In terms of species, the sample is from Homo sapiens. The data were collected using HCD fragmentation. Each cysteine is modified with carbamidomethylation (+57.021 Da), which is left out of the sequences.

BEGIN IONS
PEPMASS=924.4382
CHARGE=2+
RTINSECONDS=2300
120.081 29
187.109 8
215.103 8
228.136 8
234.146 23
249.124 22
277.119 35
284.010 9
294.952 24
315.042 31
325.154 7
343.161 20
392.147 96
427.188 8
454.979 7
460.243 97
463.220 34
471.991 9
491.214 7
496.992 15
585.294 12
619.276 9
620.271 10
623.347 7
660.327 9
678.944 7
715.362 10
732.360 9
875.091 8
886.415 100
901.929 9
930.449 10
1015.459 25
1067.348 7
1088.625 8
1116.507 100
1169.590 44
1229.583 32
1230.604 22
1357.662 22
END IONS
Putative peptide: FEDVQITEPEAEPESK
Confidence: 99%
PTMs: none; Cleavages seen: 10 of 15; From protein: Rab11 family-interacting protein 1 (RAB11FIP1, Q6WKZ4); Location: 505-520; Order not fixed by the main ion series: F1-E2, P9-E10, A11-E12, P13-E14, S15-K16
What each peak is: y10 1116.507; y8 886.415; y4 460.243; b3 392.147; b2 277.119; a4 463.220; y11 1229.583; imm F 120.081; y9 1015.459; y2 234.146; y12 1357.662; a2 249.124; internal DVQ 343.161; b5 619.276; y6 660.327; b6 732.360; internal VQ 228.136; internal DV-CO 187.109; internal DV 215.103; b4 491.214